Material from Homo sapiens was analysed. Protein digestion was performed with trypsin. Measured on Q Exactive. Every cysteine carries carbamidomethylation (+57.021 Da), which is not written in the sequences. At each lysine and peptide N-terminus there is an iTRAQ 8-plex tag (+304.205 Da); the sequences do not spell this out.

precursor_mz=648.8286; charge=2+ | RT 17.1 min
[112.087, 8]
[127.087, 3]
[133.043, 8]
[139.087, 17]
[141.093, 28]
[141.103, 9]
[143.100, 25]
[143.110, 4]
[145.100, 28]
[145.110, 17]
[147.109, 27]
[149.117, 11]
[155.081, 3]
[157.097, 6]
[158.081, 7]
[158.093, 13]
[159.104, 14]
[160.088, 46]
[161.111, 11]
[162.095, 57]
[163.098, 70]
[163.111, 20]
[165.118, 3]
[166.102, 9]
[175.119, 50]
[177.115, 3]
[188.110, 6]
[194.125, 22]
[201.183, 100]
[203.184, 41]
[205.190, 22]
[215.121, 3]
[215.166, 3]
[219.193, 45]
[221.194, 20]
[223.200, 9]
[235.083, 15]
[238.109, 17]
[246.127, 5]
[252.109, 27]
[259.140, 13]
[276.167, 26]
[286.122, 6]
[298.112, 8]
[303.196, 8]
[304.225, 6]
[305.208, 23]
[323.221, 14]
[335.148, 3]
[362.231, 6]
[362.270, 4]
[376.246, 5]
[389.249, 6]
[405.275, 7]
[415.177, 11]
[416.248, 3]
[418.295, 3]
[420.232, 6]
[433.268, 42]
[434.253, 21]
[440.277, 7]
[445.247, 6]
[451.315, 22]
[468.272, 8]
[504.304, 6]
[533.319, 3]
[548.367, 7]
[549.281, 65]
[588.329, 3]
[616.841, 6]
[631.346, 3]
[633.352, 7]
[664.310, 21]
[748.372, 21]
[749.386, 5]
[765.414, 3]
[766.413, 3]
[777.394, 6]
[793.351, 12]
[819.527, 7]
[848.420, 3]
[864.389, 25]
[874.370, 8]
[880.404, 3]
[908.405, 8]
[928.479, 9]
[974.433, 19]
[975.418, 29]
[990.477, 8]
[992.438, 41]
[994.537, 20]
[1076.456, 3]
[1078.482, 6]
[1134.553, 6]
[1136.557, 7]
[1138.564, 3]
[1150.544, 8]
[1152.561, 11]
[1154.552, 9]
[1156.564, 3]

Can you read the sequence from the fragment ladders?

Precursor record: m/z 648.8286 | charge 2+ | neutral mass 1295.643 Da.

y ions, from the C-terminus, starting at water plus a proton (19.018):
y1 175.119: +156.101 = R
y2 276.167: +101.048 = T
y3 389.249: +113.082 = L/I
y4 549.281: +160.032 = C(+57.02)
y5 664.310: +115.029 = D
y6 793.351: +129.041 = E
y7 864.389: +71.038 = A
Remainder from the last y ion to MH+: 432.26 = Q with the terminal +304.21

b series | from N-terminus | start H+ (1.007):
b1 433.268: +432.261 = Q with the terminal +304.21
b2 504.304: +71.036 = A
b3 633.352: +129.048 = E
b4 748.372: +115.020 = D
b5 908.405: +160.033 = C(+57.02)
Between the last b ion and the whole peptide (MH+ - H2O): 370.23 = a gap, not read here

The peptide assignment is QAEDCITR, for which the calculated mass is 1295.645 Da. The masses do not tell L from I, so that choice is not read from the ladders.

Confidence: 99%
Annotation: y_1+ (175.119), y_2+ (276.167), y_3+ (389.249), y_4+ (549.281), y_5+ (664.310), y_6+ (793.351), y_7+ (864.389), b_1+ (433.268), b_2+ (504.304), b_3+ (633.352), b_4+ (748.372), b_5+ (908.405), y_1-NH3+ (158.093), y_2-NH3+ (259.140), a_1+ (405.275), imm(R-NH3) (112.087), imm(C(cam)) (133.043)